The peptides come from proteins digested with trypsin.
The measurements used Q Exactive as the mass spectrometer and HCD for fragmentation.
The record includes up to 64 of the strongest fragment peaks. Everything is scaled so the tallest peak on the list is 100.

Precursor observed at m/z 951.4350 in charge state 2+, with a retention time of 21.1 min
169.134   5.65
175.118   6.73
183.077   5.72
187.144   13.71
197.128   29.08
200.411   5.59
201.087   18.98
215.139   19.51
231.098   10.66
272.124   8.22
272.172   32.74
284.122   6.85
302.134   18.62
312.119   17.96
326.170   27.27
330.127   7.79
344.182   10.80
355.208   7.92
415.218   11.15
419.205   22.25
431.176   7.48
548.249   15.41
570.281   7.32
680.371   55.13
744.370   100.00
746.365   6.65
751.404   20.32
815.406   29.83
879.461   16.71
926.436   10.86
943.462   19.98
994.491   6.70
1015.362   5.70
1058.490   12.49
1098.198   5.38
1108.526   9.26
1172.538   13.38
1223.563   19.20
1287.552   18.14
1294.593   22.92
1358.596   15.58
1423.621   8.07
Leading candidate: LTEAEADNDQAPVEM(ox)PR 0.99
Modified residues: oxidation on M15
Theoretical neutral mass: 1900.8473 Da
Precursor error: +4.3 ppm
Measured neutral mass: 1900.855 Da
Order taken from the database: L1-T2, P12-V13
Fragment assignments:
169.134   5.65 <unassigned>
175.118   6.73 <y1>
183.077   5.72 <EA-H2O internal>
187.144   13.71 <a2>
197.128   29.08 <b2-H2O>
200.411   5.59 <unassigned>
201.087   18.98 <EA internal>
215.139   19.51 <b2>
231.098   10.66 <TE internal>
272.124   8.22 <AEA internal>
272.172   32.74 <y2>
284.122   6.85 <TEA-H2O internal>
302.134   18.62 <TEA internal>
312.119   17.96 <EAE-H2O internal>
326.170   27.27 <b3-H2O>
330.127   7.79 <EAE internal>
344.182   10.80 <b3>
355.208   7.92 <y3-CH4SO>
415.218   11.15 <b4>
419.205   22.25 <y3>
431.176   7.48 <TEAE internal>
548.249   15.41 <y4>
570.281   7.32 <unassigned>
680.371   55.13 <y6-CH4SO>
744.370   100.00 <y6>
746.365   6.65 <unassigned>
751.404   20.32 <y7-CH4SO>
815.406   29.83 <y7>
879.461   16.71 <y8-CH4SO>
926.436   10.86 <y8-NH3>
943.462   19.98 <y8>
994.491   6.70 <y9-CH4SO>
1015.362   5.70 <unassigned>
1058.490   12.49 <y9>
1098.198   5.38 <unassigned>
1108.526   9.26 <unassigned>
1172.538   13.38 <y10>
1223.563   19.20 <y11-CH4SO>
1287.552   18.14 <y11>
1294.593   22.92 <y12-CH4SO>
1358.596   15.58 <y12>
1423.621   8.07 <unassigned>